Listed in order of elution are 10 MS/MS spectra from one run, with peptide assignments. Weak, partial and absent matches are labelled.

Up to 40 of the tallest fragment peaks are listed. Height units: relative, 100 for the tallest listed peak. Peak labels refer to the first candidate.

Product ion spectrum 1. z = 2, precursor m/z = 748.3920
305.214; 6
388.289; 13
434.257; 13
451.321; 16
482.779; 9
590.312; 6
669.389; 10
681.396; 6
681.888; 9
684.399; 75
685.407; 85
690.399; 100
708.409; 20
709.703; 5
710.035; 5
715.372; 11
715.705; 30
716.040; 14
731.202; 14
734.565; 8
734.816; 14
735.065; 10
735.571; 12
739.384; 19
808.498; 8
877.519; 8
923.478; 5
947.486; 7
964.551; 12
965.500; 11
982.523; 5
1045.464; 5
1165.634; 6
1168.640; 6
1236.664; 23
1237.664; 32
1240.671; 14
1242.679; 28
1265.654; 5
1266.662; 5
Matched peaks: 305.214 is tag ion | 434.257 is b1 | 451.321 is y1 | 482.779 is y6-H3PO4++ | 590.312 is b3-H3PO4 | 739.384 is precursor-H2O++ | 808.498 is y4 | 877.519 is y5-H3PO4 | 947.486 is b6-H3PO4 | 964.551 is y6-H3PO4 | 1045.464 is b6
Call: (+304.21)-ESS(+79.97)NSRK(+304.21) [0.70] or (+304.21)-ES(+79.97)SNSRK(+304.21) [0.15]
Source protein: SNF2 helicase, putative (PF3D7_0624600, C6KT82)
Species: Plasmodium falciparum

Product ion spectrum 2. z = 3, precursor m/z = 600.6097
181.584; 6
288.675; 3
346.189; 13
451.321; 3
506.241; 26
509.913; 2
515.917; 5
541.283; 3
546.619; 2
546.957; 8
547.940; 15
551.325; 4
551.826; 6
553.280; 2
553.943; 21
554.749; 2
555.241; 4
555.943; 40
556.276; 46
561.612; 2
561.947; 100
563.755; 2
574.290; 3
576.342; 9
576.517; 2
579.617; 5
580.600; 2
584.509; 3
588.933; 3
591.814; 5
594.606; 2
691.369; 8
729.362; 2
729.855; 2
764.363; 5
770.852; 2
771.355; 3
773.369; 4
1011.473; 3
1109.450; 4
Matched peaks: 288.675 is b2++ | 346.189 is b3++ | 506.241 is y9-H3PO4++ | 563.755 is y10-H3PO4++ | 576.342 is b2 | 594.606 is precursor-H2O+++ | 691.369 is b3 | 729.855 is b10++ | 764.363 is b11-H3PO4++ | 1011.473 is y9-H3PO4 | 1109.450 is y9
Call: (+304.21)-RDDGGYGRYNS(+79.97)R [0.90]
Matched intensity: 20%
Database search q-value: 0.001
Source protein: Serine/arginine-rich splicing factor 1 (PF3D7_0517300, Q8I3T5)
Species: Plasmodium falciparum
Residues whose order the peaks leave open: R1-D2, G4-N10, S11-R12

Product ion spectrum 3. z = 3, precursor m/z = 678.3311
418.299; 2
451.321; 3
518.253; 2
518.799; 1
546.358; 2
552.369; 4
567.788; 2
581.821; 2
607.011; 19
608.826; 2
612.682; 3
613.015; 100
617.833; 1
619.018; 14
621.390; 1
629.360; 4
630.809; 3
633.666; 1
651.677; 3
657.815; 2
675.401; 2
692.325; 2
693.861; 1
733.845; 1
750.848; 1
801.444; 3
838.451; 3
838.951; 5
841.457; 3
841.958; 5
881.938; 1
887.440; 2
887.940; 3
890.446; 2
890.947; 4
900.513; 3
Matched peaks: 418.299 is b1 | 451.321 is y1 | 518.253 is y5++ | 518.799 is y6-H3PO4++ | 546.358 is b2 | 552.369 is y2 | 567.788 is y6++ | 608.826 is b8-H3PO4++ | 621.390 is y3-H3PO4 | 630.809 is y8-H3PO4++ | 657.815 is b8++ | 675.401 is b3 | 692.325 is b9-H3PO4++ | 801.444 is b5-H3PO4 | 900.513 is b6-H3PO4
Call: (+304.21)-LQEGS(+79.97)VC(+57.02)RS(+79.97)TK(+304.21) [0.98]
Matched intensity: 15%
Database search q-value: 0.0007
Source protein: RNA-binding protein, putative (PF3D7_1004400, Q8IJZ3)
Species: Plasmodium falciparum
Residues whose order the peaks leave open: G4-S5, C7-R8

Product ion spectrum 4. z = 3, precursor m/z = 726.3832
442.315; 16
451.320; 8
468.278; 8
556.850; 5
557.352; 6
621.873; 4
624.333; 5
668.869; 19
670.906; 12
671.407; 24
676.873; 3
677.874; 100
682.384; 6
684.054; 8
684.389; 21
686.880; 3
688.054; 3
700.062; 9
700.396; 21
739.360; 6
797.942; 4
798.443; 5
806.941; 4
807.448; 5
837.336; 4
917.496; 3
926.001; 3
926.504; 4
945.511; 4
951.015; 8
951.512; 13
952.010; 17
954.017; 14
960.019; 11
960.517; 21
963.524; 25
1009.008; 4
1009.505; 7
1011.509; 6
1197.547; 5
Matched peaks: 442.315 is y2++ | 451.320 is y1 | 468.278 is b1 | 556.850 is y4++ | 557.352 is y4++ iso1 | 624.333 is b3-H3PO4 | 670.906 is y6++ | 739.360 is b4-H3PO4 | 837.336 is b4
Call: (+304.21)-YSS(+79.97)DVENDK(+304.21)K(+304.21) [0.50] or (+304.21)-YS(+79.97)SDVENDK(+304.21)K(+304.21) [0.35]
Source protein: FHA domain-containing protein, putative (PF3D7_1307800, Q8IEN7)
Species: Plasmodium falciparum

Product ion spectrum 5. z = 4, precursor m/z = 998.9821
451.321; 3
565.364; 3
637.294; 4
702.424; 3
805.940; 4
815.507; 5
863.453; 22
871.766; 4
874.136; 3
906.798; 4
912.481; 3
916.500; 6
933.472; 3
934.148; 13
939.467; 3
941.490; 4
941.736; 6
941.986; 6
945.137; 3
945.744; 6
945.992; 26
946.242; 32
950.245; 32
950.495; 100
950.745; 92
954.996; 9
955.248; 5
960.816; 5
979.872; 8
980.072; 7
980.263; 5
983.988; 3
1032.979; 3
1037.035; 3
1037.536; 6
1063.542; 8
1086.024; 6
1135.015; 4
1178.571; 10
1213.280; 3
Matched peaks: 451.321 is y1 | 565.364 is y2 | 637.294 is b3 | 702.424 is y3 | 805.940 is b9++ | 815.507 is y4 | 916.500 is y11-H3PO4++ | 1063.542 is b7 | 1086.024 is y14-H3PO4++ | 1135.015 is y14++ | 1178.571 is b8
Call: (+304.21)-C(+57.02)GDVIVDDK(+304.21)NGS(+79.97)DK(+304.21)DS(+79.97)GNNDIHNK(+304.21) [0.90]
Matched intensity: 12%
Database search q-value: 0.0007
Source protein: carnosine N-methyltransferase (PF3D7_0309300, O77329)
Species: Plasmodium falciparum
Residues whose order the peaks leave open: C1-D3, V4-D7, G11-D20

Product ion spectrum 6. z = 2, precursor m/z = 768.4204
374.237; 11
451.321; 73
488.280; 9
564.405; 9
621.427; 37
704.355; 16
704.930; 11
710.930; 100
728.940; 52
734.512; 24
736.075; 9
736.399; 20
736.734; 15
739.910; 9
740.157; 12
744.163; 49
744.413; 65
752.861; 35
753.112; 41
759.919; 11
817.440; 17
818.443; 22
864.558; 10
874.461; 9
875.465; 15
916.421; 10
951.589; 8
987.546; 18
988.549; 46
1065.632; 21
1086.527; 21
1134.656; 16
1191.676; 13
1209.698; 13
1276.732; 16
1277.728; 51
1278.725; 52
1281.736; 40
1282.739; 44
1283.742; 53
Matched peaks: 451.321 is y1 | 488.280 is b2-H3PO4 | 564.405 is y2 | 621.427 is y3 | 704.355 is b4-H3PO4 | 734.512 is y4 | 759.919 is precursor-NH3++ | 817.440 is b5-H3PO4 | 874.461 is b6-H3PO4 | 987.546 is b7-H3PO4
Call: (+304.21)-S(+79.97)NSELGIK(+304.21) [0.75] or (+304.21)-SNS(+79.97)ELGIK(+304.21) [0.25]
Source protein: DNA topoisomerase 1 (PF3D7_0510500, Q8I3Z9)
Species: Plasmodium falciparum

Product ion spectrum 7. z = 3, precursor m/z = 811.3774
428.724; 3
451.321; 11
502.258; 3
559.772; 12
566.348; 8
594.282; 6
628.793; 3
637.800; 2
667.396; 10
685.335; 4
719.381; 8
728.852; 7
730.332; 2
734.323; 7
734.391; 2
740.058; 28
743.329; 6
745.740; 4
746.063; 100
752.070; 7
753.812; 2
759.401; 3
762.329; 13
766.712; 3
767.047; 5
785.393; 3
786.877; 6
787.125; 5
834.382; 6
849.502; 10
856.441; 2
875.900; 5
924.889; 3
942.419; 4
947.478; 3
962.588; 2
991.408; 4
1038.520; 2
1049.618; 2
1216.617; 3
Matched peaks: 428.724 is b4++ | 451.321 is y1 | 502.258 is b5++ | 559.772 is b6++ | 566.348 is y2 | 594.282 is b7-H3PO4++ | 637.800 is b8-H3PO4++ | 667.396 is y3 | 719.381 is b3 | 734.323 is b9-H2O++ | 743.329 is b9++ | 834.382 is b11-H3PO4++ | 849.502 is y5-H3PO4 | 856.441 is b4 | 924.889 is b12-H2O++ | 942.419 is b13-H3PO4++ | 947.478 is y5 | 962.588 is y6-H3PO4 | 991.408 is b13++ | 1049.618 is y7-H3PO4 | 1216.617 is y8-H3PO4
Call: (+304.21)-NYHHFDS(+79.97)SLS(+79.97)LTDK(+304.21) [0.95]
Matched intensity: 37%
Source protein: Chloroquine resistance marker protein (PF3D7_1343800, C0H5G6)
Species: Plasmodium falciparum
Residues whose order the peaks leave open: N1-H3, S7-L9, S10-L11

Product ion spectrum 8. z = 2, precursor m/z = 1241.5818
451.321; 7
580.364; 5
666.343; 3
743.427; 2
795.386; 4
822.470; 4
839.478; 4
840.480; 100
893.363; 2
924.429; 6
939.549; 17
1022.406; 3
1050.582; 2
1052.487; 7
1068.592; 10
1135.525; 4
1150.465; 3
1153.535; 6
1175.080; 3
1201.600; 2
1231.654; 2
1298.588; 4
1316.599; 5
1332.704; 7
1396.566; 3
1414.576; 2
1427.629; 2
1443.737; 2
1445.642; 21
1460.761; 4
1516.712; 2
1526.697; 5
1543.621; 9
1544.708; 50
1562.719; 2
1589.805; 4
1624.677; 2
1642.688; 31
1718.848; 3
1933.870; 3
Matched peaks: 451.321 is y1 | 580.364 is y2 | 666.343 is b3-H3PO4 | 743.427 is y3 | 795.386 is b4-H3PO4 | 822.470 is y4-H2O | 840.480 is y4 | 893.363 is b4 | 939.549 is y5 | 1022.406 is b5 | 1050.582 is y6-H2O | 1052.487 is b6-H3PO4 | 1068.592 is y6 | 1150.465 is b6 | 1153.535 is b7-H3PO4 | 1231.654 is y7 | 1316.599 is b8-H3PO4 | 1332.704 is y8 | 1396.566 is b8-H2O | 1414.576 is b8 | 1443.737 is y9-NH3 | 1445.642 is b9-H3PO4 | 1460.761 is y9 | 1543.621 is b9 | 1544.708 is b10-H3PO4 | 1589.805 is y10 | 1624.677 is b10-H2O | 1642.688 is b10 | 1718.848 is y11 | 1933.870 is b13-H3PO4
Call: (+304.21)-S(+79.97)YEEEQTYEVPYEK(+304.21) [0.99]
Matched intensity: 90%
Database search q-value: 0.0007
Source protein: CLASP domain-containing protein, putative (PF3D7_1449100, Q8IKY3)
Species: Plasmodium falciparum
Residues whose order the peaks leave open: S1-E3

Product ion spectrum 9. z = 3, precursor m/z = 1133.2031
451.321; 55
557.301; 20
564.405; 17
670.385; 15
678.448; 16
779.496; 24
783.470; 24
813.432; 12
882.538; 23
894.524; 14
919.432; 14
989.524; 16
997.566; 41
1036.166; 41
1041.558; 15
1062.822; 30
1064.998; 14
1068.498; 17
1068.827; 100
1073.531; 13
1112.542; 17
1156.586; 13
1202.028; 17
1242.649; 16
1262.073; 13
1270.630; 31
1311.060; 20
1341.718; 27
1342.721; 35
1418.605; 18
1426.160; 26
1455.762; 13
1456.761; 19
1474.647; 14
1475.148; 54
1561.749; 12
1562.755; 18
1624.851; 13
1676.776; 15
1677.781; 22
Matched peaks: 451.321 is y1 | 557.301 is b2 | 564.405 is y2 | 670.385 is b3 | 678.448 is y3 | 779.496 is y4 | 783.470 is b4 | 882.538 is b5 | 894.524 is y5 | 997.566 is b6 | 1041.558 is y6 | 1156.586 is y7 | 1242.649 is b8 | 1270.630 is y8 | 1341.718 is b9 | 1342.721 is b9 iso1 | 1455.762 is b10 | 1456.761 is b10 iso1 | 1561.749 is y10 | 1562.755 is y10 iso1 | 1676.776 is y11 | 1677.781 is y11 iso1
Call: (+304.21)-HDIIVDNMVNS(+79.97)VDYQNDM(+15.99)DTNIK(+304.21) [0.99]
Matched intensity: 52%
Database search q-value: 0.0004
Source protein: Uncharacterized protein (PF3D7_0308300, O77324)
Species: Plasmodium falciparum
Residues whose order the peaks leave open: H1-D2, N7-M8, S11-V12, Y14-Q15

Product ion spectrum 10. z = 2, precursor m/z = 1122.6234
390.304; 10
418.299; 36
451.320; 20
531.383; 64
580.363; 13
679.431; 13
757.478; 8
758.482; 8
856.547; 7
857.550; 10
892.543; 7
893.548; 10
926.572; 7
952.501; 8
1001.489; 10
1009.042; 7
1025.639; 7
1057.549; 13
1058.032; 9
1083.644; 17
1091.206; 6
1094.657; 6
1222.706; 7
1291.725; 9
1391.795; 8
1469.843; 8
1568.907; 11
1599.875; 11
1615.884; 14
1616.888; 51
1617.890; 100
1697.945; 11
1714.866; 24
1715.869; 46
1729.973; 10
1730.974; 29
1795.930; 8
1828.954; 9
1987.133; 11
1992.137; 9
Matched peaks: 390.304 is a1 | 418.299 is b1 | 451.320 is y1 | 531.383 is b2 | 580.363 is y2 | 679.431 is y3 | 757.478 is b4 | 856.547 is b5 | 892.543 is y5 | 1615.884 is y12-H3PO4
Call: (+304.21)-IIPEVS(+79.97)VTENVVEK(+304.21) [0.85] or (+304.21)-IIPEVSVT(+79.97)ENVVEK(+304.21) [0.15]
Matched intensity: 29%
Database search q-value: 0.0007
Source protein: Antigen 332, DBL-like protein (PF3D7_1149000, Q8IHN4)
Species: Plasmodium falciparum
Residues whose order the peaks leave open: P3-E4, S6-E9, N10-V11

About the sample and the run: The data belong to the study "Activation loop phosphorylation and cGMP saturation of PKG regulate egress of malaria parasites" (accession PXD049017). Sampled organism(s): Plasmodium falciparum 3D7. Conditions of this sample: strain: 3D7; material: schizonts; treatment: compound 2 for 2 h then washout for 15 min; extract: phosphopeptides (SMOAC TiO2 and Fe-NTA), high pH reversed-phase fraction; tmt mix: PKG-GFP control, pkg T695A and pkg T695E lines (rapamycin treated), 3 biological x 2 technical replicates; fraction: 4. Proteins were subjected to digestion with trypsin. Precursors were fragmented using CID; instrument: Orbitrap Eclipse.